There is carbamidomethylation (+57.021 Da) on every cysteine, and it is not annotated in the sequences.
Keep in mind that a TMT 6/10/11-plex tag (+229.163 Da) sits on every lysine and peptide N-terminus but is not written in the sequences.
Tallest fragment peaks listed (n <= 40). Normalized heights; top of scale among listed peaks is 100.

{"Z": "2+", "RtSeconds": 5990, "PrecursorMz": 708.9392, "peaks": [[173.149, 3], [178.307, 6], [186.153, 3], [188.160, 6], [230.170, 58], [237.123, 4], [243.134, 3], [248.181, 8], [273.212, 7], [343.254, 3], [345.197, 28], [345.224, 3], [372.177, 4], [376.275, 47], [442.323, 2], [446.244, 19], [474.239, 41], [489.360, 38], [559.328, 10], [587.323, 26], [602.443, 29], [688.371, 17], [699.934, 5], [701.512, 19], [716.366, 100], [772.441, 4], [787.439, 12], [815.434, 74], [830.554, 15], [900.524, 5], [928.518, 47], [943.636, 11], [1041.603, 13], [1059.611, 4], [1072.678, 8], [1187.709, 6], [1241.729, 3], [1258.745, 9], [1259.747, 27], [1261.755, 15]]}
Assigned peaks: y1 +K (376.275), y2 +L (489.360), y3 +I (602.443), y4 +V (701.512), y5 +E (830.554), y6 +L (943.636), y7 +E (1072.678), b1 +D (345.197), b2 +E (474.239), b3 +L (587.323), b4 +E (716.366), b5 +V (815.434), b6 +I (928.518), b7 +L (1041.603), a2 (446.244), a3 (559.328), a4 (688.371), a5 (787.439), a6 (900.524), parent-18(2+) (699.934), internal EL (243.134), internal ELE (372.177), cleaved tag (230.170)
First choice: DELEVILK
How sure: 0.99
Chemical formula: C59[13C]8H115N11[15N]2O19 | Calculated mass: 1415.8641 Da | Intensity explained: 85% | Bonds covered: 7 of 7 | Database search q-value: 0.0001 | Precursor neutral mass: 1415.864 Da

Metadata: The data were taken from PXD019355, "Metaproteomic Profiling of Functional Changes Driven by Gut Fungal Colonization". Material from Mus musculus was analysed. Sample details: material: jejunal tissue. The protease here was trypsin. Measured on Orbitrap Fusion Lumos (HCD).